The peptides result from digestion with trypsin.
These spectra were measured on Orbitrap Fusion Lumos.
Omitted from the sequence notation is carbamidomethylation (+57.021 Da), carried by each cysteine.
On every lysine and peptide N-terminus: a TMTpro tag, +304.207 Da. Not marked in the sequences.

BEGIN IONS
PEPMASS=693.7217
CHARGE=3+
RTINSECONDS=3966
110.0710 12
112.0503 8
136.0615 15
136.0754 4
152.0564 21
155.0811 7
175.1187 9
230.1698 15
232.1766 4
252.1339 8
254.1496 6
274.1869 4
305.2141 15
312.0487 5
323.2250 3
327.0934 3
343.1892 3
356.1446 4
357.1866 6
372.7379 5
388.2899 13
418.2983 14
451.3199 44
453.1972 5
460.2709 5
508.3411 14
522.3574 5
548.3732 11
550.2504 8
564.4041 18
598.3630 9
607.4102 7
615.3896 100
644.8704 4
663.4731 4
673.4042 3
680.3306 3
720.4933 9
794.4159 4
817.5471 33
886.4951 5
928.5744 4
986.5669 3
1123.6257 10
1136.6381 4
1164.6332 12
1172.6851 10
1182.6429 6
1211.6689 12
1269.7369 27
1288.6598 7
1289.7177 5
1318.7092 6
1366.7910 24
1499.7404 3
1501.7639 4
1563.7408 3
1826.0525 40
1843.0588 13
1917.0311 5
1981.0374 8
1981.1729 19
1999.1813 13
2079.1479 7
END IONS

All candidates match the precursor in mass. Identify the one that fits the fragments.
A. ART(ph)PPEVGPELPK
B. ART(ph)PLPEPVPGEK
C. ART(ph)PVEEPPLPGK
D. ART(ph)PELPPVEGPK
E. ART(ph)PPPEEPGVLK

Which one? E, ART(ph)PPPEEPGVLK. Matched ions (b and y): 6 for A, 4 for B, 5 for C, 5 for D and 10 for E.

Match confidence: 99%
Peaks accounted for:
451.3199,y1+
564.4041,y2+
663.4731,y3+
720.4933,y4+
817.5471,y5+
1172.6851,y8+
1269.7369,y9+
1366.7910,y10+
357.1866,b3++
680.3306,b9++
928.5744,y6-H2O+
615.3896,b3-H3PO4+
1164.6332,b8-H3PO4+
1318.7092,b10-H3PO4+
2079.1479,prec+
155.0811,internal-PG
254.1496,internal-PGV
356.1446,internal-PEE
453.1972,internal-PPEE
550.2504,internal-PPPEE
305.2141,intact tag